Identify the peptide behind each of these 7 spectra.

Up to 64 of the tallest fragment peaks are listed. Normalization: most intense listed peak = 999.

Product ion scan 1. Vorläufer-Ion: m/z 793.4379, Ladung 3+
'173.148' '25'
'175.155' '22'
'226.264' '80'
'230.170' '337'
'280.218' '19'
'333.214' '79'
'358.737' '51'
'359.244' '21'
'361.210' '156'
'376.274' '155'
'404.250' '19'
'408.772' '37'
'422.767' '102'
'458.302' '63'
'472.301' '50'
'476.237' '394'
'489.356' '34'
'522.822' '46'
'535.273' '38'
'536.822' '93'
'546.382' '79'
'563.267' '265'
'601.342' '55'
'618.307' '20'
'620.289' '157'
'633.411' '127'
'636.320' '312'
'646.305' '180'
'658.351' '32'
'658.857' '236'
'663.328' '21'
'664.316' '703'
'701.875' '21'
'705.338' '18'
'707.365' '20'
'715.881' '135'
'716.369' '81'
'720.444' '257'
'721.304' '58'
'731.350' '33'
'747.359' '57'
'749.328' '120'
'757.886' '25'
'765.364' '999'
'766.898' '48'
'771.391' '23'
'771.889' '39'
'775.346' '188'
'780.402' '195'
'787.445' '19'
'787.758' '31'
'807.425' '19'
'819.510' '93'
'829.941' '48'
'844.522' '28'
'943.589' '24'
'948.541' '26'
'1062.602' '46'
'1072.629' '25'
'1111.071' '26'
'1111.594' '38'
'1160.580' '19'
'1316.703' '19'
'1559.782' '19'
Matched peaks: 230.17 is tag ion | 358.74 is b2++ | 359.24 is y1-NH3 | 376.27 is y1 | 422.77 is b3++ | 472.30 is b4++ | 489.36 is y2 | 536.82 is b5++ | 546.38 is y3 | 601.34 is b6++ | 633.41 is y4 | 658.86 is b7++ | 707.37 is b8-NH3++ | 715.88 is b8++ | 720.44 is y5 | 771.39 is b9-H2O++ | 771.89 is b9-NH3++ | 780.40 is b9++ | 787.45 is parent-H2O+++ | 787.76 is parent-NH3+++ | 819.51 is y6 | 829.94 is b10++ | 844.52 is b3 | 943.59 is b4 | 948.54 is y7 | 1062.60 is y8 | 1072.63 is b5 | 1160.58 is y9-NH3 | 1316.70 is b7 | 1559.78 is b9
Hits:
1. (tmt)-K(tmt)EQVEEDNEVSSGLK(tmt) [near certain, 99%]
Order not shown by the fragments: K1-E2

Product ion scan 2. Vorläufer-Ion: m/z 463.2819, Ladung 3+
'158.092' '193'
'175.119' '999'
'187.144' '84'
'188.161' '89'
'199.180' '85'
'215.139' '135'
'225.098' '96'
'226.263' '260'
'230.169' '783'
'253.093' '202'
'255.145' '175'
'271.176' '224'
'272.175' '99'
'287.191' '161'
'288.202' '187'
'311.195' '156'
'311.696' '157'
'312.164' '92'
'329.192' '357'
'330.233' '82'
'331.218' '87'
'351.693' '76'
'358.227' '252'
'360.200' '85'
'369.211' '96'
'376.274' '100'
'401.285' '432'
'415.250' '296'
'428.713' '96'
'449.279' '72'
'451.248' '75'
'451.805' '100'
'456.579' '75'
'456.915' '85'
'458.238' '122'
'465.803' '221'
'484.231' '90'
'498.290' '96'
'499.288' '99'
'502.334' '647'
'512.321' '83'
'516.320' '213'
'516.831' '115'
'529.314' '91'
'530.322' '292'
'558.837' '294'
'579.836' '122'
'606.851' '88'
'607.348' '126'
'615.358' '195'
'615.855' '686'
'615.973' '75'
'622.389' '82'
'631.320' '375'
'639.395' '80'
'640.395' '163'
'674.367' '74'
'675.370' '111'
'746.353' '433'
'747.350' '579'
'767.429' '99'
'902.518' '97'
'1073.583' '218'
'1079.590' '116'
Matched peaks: 158.09 is y1-NH3 | 175.12 is y1 | 230.17 is tag ion | 255.15 is y2-NH3 | 272.18 is y2 | 312.16 is y3-NH3 | 329.19 is y3 | 331.22 is b1 | 401.29 is b3++ | 458.24 is y4 | 465.80 is b4++ | 529.31 is y7++ | 530.32 is b5++ | 558.84 is b6++
Hits:
1. (tmt)-TLK(tmt)EEGPR [near certain, 99%]
Order not shown by the fragments: L2-K3

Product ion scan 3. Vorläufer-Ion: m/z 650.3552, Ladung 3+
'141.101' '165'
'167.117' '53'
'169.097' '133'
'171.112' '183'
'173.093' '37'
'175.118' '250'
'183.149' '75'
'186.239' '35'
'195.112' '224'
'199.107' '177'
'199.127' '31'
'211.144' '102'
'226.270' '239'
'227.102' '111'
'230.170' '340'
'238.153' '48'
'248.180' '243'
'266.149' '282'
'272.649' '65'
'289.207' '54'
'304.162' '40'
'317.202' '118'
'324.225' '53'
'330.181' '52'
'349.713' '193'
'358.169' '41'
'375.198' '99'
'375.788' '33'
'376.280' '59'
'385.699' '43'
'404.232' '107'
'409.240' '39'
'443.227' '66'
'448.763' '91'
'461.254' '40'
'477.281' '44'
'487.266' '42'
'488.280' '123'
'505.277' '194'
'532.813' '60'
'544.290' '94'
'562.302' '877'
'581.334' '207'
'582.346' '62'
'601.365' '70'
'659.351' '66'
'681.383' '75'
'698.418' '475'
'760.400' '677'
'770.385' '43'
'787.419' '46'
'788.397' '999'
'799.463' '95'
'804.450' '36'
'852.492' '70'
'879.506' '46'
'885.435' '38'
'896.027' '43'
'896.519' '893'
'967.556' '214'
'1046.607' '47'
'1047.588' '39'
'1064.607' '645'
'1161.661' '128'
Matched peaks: 141.10 is internal PA-CO | 167.12 is internal PP-CO | 169.10 is internal PA | 171.11 is internal PT-CO | 175.12 is y1 | 183.15 is internal PL-CO | 195.11 is internal PP | 199.11 is internal PT | 211.14 is internal PL | 227.10 is internal PE | 230.17 is tag ion | 266.15 is internal PPA | 289.21 is a1 | 304.16 is y2 | 317.20 is b1 | 324.23 is internal PLL | 349.71 is y6++ | 358.17 is y3-NH3 | 375.20 is y3 | 404.23 is b2 | 409.24 is internal PTPL | 448.76 is y8++ | 477.28 is a3 | 487.27 is b3-H2O | 488.28 is y4 | 505.28 is b3 | 532.81 is y10++ | 544.29 is b4-H2O | 562.30 is b4 | 581.33 is y11++ | 601.37 is y5 | 659.35 is b5 | 698.42 is y6 | 760.40 is a6 | 770.39 is b6-H2O | 788.40 is b6 | 799.46 is y7 | 896.52 is y8 | 967.56 is y9 | 1047.59 is y10-NH3 | 1064.61 is y10 | 1161.66 is y11
Hits:
1. (tmt)-SSTGPEPPAPTPLLAER [near certain, 99%]
Order not shown by the fragments: none

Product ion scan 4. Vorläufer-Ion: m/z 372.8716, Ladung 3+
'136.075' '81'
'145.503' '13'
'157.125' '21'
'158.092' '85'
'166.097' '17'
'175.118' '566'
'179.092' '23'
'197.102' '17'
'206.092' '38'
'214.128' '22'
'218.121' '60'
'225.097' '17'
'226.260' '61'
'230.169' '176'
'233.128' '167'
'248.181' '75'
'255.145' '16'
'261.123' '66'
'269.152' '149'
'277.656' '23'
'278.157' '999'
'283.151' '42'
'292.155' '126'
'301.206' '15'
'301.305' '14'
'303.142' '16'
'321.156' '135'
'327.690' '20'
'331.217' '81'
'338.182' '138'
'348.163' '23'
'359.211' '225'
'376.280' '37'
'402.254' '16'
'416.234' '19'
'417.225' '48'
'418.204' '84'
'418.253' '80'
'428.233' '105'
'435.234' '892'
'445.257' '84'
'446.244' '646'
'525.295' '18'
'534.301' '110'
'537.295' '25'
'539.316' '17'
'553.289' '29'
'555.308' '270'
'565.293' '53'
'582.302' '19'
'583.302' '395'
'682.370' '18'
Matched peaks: 136.08 is immonium Y | 158.09 is y1-NH3 | 175.12 is y1 | 197.10 is internal SH-CO | 218.12 is y3++ | 225.10 is internal SH | 230.17 is tag ion | 233.13 is internal PY-CO | 261.12 is internal PY | 283.15 is b3-H2O++ | 292.16 is b3++ | 321.16 is y2-NH3 | 331.22 is a1 | 338.18 is y2 | 359.21 is b1 | 417.23 is y3-H2O | 418.20 is y3-NH3 | 418.25 is a2 | 428.23 is b2-H2O | 435.23 is y3 | 446.24 is b2 | 534.30 is y4 | 555.31 is a3 | 565.29 is b3-H2O | 583.30 is b3 | 682.37 is b4
Hits:
1. (tmt)-ESHVPYR [near certain, 99%]
Order not shown by the fragments: none

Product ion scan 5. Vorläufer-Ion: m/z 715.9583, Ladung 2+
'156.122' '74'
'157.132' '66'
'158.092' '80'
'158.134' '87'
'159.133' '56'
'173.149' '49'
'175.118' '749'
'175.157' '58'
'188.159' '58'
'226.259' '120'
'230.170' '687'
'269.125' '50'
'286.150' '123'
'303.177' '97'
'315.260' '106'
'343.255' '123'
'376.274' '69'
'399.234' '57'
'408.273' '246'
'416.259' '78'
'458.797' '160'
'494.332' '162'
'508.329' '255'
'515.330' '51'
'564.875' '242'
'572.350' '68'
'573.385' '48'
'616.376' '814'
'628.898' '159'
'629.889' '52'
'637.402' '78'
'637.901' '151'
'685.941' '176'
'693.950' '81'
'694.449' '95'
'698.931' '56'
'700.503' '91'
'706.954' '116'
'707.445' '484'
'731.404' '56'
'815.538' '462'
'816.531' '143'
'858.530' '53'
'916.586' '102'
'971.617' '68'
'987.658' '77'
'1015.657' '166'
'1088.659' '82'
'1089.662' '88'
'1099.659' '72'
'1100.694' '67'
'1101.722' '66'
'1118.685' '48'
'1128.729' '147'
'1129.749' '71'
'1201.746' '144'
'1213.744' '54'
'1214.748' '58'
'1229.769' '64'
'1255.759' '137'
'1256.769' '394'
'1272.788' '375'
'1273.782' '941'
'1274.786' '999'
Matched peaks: 158.09 is y1-NH3 | 175.12 is y1 | 230.17 is tag ion | 286.15 is y2-NH3 | 303.18 is y2 | 315.26 is a1 | 343.26 is b1 | 399.23 is y3-NH3 | 416.26 is y3 | 458.80 is b4++ | 508.33 is b5++ | 515.33 is y4 | 564.88 is b6++ | 616.38 is y5 | 628.90 is b7++ | 700.50 is b2 | 706.95 is parent-H2O++ | 707.45 is parent-NH3++ | 731.40 is y6 | 815.54 is b3 | 916.59 is b4 | 987.66 is a5 | 1015.66 is b5 | 1088.66 is y7 | 1089.66 is y7 isotope | 1128.73 is b6
Hits:
1. (tmt)-IK(tmt)DTVLQR [near certain, 99%]
Order not shown by the fragments: none

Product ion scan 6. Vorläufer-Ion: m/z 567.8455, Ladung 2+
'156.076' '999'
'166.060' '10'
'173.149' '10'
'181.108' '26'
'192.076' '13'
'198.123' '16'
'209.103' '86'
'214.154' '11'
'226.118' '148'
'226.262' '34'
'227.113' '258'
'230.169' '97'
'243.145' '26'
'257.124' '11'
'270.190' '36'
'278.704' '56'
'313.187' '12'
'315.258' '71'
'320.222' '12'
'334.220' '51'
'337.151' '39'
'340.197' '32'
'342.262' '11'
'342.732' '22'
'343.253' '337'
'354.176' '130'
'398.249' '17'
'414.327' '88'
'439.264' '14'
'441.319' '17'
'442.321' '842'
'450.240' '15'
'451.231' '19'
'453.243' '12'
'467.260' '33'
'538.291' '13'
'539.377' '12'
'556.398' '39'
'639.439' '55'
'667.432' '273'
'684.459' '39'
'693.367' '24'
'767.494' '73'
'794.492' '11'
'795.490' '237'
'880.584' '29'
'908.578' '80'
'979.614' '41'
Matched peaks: 156.08 is y1 | 209.10 is y2-H2O | 226.12 is y4-NH3++ | 227.11 is y2 | 230.17 is tag ion | 257.12 is internal QQ | 313.19 is internal QLA | 315.26 is a1 | 340.20 is y3 | 343.25 is b1 | 354.18 is internal PQQ | 414.33 is a2 | 442.32 is b2 | 451.23 is y4-NH3 | 453.24 is internal VPQQ | 467.26 is internal PQQL | 539.38 is b3 | 639.44 is a4 | 667.43 is b4 | 693.37 is y6 | 767.49 is a5 | 795.49 is b5 | 880.58 is a6 | 908.58 is b6 | 979.61 is b7
Hits:
1. (tmt)-LVPQQLAH [near certain, 99%]
Order not shown by the fragments: none

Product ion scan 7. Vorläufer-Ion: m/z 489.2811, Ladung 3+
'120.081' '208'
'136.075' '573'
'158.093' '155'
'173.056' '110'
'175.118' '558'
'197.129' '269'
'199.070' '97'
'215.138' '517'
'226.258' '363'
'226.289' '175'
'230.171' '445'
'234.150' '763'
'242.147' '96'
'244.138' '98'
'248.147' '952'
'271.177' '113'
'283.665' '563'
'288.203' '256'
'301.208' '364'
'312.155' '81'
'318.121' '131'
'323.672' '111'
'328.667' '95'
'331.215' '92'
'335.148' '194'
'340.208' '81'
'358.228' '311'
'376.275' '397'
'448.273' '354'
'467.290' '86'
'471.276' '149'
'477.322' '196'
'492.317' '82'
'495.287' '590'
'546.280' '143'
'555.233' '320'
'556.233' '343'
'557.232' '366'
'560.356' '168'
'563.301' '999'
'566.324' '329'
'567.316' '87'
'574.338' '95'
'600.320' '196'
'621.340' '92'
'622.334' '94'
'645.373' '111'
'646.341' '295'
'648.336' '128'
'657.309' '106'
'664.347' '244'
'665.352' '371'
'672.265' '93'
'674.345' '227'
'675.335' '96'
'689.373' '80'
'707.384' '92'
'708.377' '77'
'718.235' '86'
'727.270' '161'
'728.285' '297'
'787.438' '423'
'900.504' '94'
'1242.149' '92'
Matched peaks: 158.09 is y1-NH3 | 175.12 is y1 | 230.17 is tag ion | 248.15 is b2++ | 271.18 is y2-NH3 | 283.67 is b3++ | 288.20 is y2 | 328.67 is y5-H2O++ | 340.21 is b4++ | 358.23 is b1 | 467.29 is a2 | 495.29 is b2 | 566.32 is b3 | 674.35 is y5
Hits:
1. (tmt)-QHALLQEELR [near certain, 99%]
Order not shown by the fragments: Q6-E8

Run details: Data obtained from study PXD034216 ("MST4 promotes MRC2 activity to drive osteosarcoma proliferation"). The origin of the sample is Homo sapiens. Recorded for this sample: strain: SaOS-2; material: osteosarcoma cells; tmt mix: MST4 overexpression and empty vector control, three replicates each. The digestion used trypsin. Instrument used: Orbitrap Fusion. Fragmentation used: HCD.